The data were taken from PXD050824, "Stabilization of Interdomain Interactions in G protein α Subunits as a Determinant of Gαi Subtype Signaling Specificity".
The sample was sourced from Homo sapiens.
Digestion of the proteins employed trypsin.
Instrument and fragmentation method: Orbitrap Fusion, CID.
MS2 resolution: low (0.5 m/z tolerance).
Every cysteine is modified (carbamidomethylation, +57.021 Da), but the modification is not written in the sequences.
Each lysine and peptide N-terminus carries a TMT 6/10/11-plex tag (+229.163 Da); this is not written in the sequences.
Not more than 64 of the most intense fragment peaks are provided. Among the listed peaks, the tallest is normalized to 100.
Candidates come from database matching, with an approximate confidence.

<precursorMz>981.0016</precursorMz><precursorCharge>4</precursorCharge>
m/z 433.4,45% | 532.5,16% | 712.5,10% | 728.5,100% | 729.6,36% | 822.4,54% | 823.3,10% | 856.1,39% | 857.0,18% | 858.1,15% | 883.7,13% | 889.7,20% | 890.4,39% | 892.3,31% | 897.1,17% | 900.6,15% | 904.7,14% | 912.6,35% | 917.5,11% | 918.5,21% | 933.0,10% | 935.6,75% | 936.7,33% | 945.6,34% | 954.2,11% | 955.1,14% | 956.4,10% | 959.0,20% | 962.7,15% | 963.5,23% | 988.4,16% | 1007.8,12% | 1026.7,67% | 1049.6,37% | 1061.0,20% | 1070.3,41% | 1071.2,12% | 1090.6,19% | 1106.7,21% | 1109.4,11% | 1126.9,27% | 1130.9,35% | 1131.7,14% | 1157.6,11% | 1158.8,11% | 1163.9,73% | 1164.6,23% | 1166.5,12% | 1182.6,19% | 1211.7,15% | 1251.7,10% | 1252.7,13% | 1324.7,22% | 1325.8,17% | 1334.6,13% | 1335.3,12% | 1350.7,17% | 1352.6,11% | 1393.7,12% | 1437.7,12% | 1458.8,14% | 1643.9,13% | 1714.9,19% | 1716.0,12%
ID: EAANLPPEDDDQWLDLSPDQLDQLLQEAVGK - 0.60
Fragment assignments:
433.4: y2+ +GK
532.5: y3+ +V
892.3: y14++
935.6: y15++ +S
1049.6: y17++ +DL
728.5: b5+
1166.5: b9+
856.1: b13++
912.6: b14++ +L
1026.7: b16++ +DL
1070.3: b17++ +S
1061.0: b17-H2O++
729.6: b5+ isotope